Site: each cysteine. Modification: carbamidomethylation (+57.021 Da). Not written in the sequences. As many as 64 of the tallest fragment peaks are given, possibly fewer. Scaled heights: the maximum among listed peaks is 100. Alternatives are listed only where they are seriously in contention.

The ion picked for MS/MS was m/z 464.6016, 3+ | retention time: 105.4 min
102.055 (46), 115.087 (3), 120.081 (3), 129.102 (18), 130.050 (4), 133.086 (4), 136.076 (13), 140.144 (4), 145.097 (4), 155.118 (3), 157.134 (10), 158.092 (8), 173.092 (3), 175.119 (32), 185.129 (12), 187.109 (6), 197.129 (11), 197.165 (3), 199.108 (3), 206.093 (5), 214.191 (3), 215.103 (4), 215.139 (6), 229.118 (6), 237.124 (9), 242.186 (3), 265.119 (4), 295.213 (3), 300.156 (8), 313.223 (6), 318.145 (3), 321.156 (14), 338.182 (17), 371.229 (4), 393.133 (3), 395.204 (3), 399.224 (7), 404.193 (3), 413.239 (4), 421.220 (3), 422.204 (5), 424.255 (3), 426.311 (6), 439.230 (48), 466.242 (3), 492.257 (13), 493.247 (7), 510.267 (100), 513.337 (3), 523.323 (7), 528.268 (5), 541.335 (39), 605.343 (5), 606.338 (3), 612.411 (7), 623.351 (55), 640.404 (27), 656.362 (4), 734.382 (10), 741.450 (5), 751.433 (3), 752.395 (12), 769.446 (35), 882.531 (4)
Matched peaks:
175.12  y1
338.18  y2
439.23  y3
510.27  y4
623.35  y5
752.40  y6
242.19  b2
313.22  b3
426.31  b4
541.34  b5
640.40  b6
769.45  b7
882.53  b8
158.09  y1-NH3
321.16  y2-NH3
421.22  y3-H2O
422.20  y3-NH3
492.26  y4-H2O
605.34  y5-H2O
734.38  y6-H2O
295.21  b3-H2O
523.32  b5-H2O
751.43  b7-H2O
214.19  a2
513.34  a5
612.41  a6
741.45  a7
145.10  internal AT-CO
157.13  internal LA-CO
173.09  internal AT
185.13  internal LA
187.11  internal DV-CO
215.10  internal DV
229.12  internal LD
237.12  internal TY-CO
265.12  internal TY
300.16  internal ALD
399.22  internal ALDV
413.24  internal LALD
102.06  immonium E
136.08  immonium Y
Ranking: {"KLALDVEIATYR": 0.99}
PTMs: none; Elemental formula: C63H106N16O19; Calculated monoisotopic mass: 1390.7820 Da; Bonds covered: 10 of 11; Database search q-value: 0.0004; Precursor neutral mass: 1390.783 Da; Specificity: one end was not made by the enzyme; Residues whose order the peaks leave open: K1-L2

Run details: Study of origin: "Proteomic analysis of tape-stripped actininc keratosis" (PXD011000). Sampled organism(s): Homo sapiens. Experimental condition: material: skin stratum corneum (tape strip); clinical group: normal skin. Proteolytic enzyme: trypsin. The mass spectrometer used was Q Exactive, with HCD as the fragmentation method.